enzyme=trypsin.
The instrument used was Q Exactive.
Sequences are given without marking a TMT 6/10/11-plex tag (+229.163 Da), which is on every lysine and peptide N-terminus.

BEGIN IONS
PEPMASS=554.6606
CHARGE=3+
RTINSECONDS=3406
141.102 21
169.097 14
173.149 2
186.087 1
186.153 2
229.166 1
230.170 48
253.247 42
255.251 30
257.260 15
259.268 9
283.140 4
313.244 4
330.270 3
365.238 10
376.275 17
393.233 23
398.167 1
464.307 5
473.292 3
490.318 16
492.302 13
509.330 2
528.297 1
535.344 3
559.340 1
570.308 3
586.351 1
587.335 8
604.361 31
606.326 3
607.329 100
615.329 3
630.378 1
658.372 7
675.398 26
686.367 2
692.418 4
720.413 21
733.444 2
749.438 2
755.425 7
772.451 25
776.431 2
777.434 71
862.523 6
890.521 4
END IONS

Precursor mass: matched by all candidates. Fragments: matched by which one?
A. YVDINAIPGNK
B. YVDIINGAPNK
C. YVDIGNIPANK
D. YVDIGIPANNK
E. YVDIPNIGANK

D
b and y ions that find a matching peak: 6 for A, 6 for B, 7 for C, 11 for D and 6 for E.

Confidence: very high
Identified fragments:
ion	m/z
internal-PA-CO	141.102
internal-PA	169.097
internal-AN	186.087
whole tag	230.170
internal-PAN	283.140
a1	365.238
y1	376.275
b1	393.233
a2	464.307
y2-NH3	473.292
y2	490.318
b2	492.302
y3-H2O	586.351
y3-NH3	587.335
y3	604.361
b3	607.329
y4-NH3	658.372
y4	675.398
a4	692.418
b4	720.413
a5	749.438
y5-NH3	755.425
y5	772.451
b5	777.434
a6	862.523
b6	890.521